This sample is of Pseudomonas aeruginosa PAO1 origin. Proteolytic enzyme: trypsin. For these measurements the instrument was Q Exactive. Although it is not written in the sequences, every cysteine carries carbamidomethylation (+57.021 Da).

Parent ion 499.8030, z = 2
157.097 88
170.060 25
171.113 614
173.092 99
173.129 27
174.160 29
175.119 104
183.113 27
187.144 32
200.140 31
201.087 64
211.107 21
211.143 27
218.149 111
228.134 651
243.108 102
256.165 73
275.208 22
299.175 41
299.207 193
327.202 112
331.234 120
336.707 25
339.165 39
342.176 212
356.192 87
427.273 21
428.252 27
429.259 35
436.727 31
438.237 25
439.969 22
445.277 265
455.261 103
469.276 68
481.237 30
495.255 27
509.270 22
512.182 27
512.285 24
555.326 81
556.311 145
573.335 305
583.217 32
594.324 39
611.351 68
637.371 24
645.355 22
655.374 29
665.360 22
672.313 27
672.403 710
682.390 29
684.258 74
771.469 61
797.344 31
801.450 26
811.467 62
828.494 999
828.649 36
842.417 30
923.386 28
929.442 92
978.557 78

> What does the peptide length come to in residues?
Number of residues: 10.

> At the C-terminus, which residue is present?
K = lysine.

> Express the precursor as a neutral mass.
997.591 Da. Working: subtract the proton mass 1.00728 from the m/z, then multiply by 2.

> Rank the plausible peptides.
* AVGVVQNLAK, very strong, 99%

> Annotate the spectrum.
828.494 -> y(8); 672.403 -> y(6); 228.134 -> b(3); 171.113 -> b(2); 573.335 -> y(5); 445.277 -> y(4); 342.176 -> int(VQN); 299.207 -> a(4); 556.311 -> y(5)-NH3; 331.234 -> y(3); 327.202 -> b(4); 218.149 -> y(2); 455.261 -> int(VQNL); 243.108 -> int(QN); 157.097 -> int(VG); 356.192 -> int(QNL); 256.165 -> int(VGV); 811.467 -> y(8)-NH3; 771.469 -> y(7); 200.140 -> a(3); 655.374 -> y(6)-NH3; 428.252 -> y(4)-NH3; 336.707 -> y(6)^2

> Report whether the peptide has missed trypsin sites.
Zero missed sites.

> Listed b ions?
b2, b3 and b4.

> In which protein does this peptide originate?
Probable chemotaxis transducer (PA4633, Q9HVF8), residues 528 to 537.

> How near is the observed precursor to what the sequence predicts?
Calculation gives m/z 499.8033, hence an error of -0.6 ppm.